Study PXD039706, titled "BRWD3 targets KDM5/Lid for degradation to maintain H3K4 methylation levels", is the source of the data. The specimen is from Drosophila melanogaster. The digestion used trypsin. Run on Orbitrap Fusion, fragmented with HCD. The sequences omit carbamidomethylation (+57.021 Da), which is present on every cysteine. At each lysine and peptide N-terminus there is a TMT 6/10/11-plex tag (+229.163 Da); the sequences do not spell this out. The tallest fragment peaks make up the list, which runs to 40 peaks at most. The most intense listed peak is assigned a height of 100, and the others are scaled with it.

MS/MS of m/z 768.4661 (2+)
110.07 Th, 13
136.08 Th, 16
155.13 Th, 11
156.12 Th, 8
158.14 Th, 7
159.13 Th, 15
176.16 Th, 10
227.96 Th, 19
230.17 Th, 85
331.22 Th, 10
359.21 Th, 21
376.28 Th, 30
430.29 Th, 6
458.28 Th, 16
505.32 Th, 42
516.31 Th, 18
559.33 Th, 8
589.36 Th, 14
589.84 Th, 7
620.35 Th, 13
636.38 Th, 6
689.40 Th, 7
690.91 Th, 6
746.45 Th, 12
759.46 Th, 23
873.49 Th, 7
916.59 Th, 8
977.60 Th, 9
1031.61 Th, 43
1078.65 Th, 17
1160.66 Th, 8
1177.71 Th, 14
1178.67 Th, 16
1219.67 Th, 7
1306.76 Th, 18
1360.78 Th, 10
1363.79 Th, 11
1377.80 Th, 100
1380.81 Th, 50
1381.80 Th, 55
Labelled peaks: 376.28 is y1 +K | 505.32 is y2 +E | 620.35 is y3 +D | 977.60 is y4 +K | 1078.65 is y5 +T | 1177.71 is y6 +V | 589.36 is y6^2 | 359.21 is b1 +E | 458.28 is b2 +V | 559.33 is b3 +T | 916.59 is b4 +K | 1031.61 is b5 +D | 516.31 is b5^2 | 1160.66 is b6 +E | 331.22 is a1 | 430.29 is a2 | 759.46 is parent-H2O^2 | 230.17 is tag ion
Proposed peptides:
  EVTKDEK: 99%
Chemical formula: C59[13C]12H121N12[15N]3O21 | Calculated mass: 1534.9175 Da | Precursor error: +0.1 ppm | Protein match: Large ribosomal subunit protein eL13 (RpL13, P41126) | Precursor neutral mass: 1534.918 Da | Residues whose order the peaks leave open: none